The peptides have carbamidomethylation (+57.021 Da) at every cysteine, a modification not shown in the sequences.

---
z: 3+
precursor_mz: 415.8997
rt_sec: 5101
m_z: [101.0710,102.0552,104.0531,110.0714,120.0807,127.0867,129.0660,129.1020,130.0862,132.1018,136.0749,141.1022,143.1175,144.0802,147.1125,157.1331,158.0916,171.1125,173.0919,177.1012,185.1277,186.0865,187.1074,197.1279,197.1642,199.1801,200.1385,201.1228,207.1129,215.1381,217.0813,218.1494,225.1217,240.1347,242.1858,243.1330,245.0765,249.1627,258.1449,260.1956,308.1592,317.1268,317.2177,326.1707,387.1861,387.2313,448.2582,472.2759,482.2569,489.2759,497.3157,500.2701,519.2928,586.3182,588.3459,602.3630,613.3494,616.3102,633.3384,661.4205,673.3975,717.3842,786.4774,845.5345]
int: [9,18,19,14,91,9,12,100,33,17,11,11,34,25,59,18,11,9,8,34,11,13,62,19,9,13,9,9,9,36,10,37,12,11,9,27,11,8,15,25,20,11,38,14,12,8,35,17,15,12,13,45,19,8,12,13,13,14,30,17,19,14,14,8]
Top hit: KEELLNAMVAK
Match probability: 0.99
Other candidates: none found
PTMs: none
Calculated mass: 1244.6799 Da
Error: -2.1 ppm
Matched intensity: 42%
From protein: Coronin-7 (CORO7, P57737)
Protein's organism: Homo sapiens
Precursor neutral mass: 1244.677 Da
Ions assigned: y1-18 at 129.1020; y1 at 147.1125; b4 at 500.2701; y3 at 317.2177; y2 at 218.1494; y4 at 448.2582; y1-17 at 130.0862; y6 at 633.3384; y5 at 519.2928; imm. M at 104.0531; imm. E at 102.0552; a4 at 472.2759; b2 at 258.1449; b4-18 at 482.2569; y6-17 at 616.3102; b5 at 613.3494; b3 at 387.1861; b2-18 at 240.1347; internal-NAM at 317.1268; y2-17 at 201.1228; y2-18 at 200.1385

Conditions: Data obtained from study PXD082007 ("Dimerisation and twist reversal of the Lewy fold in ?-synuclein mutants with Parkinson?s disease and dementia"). The analysed material came from Homo sapiens. The sample: material: brain; extract: sarkosyl-insoluble fraction; method: label-free LC-MS/MS, Q Exactive Plus. Cleavage enzyme: trypsin. Peptides were fragmented with HCD.